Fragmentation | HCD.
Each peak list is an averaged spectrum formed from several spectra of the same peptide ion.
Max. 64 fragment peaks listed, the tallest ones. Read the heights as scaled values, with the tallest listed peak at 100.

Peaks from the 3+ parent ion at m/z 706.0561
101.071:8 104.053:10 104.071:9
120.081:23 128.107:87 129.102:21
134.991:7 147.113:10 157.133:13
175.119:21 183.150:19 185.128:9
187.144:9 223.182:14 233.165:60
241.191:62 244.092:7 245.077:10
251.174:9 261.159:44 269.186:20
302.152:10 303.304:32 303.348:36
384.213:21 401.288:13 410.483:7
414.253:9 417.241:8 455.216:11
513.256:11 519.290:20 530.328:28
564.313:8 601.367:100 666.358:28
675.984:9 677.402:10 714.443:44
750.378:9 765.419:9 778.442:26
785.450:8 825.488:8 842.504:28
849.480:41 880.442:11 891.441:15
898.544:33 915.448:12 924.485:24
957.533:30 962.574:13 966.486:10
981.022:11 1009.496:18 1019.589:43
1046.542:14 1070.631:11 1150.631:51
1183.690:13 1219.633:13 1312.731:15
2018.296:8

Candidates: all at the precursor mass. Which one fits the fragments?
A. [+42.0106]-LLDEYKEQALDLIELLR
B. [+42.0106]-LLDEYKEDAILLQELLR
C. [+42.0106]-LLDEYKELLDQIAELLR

C, that is, [+42.0106]-LLDEYKELLDQIAELLR. Ion matches (b and y): 10 for A, 10 for B and 16 for C.

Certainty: 0.99
Ions assigned:
101.071	imm(Q)
128.107	a1
157.133	internal-IA-CO
175.119	y1
185.128	internal-IA
241.191	a2
244.092	internal-DQ
245.077	internal-DE
251.174	b2-H2O
269.186	b2
384.213	b3
401.288	y3
513.256	b4
530.328	y4
601.367	y5
714.443	y6
825.488	y7-NH3
842.504	y7
915.448	b7-H2O
924.485	y15 2+
957.533	y8
981.022	y16 2+
1046.542	b8
1070.631	y9
1183.690	y10
1312.731	y11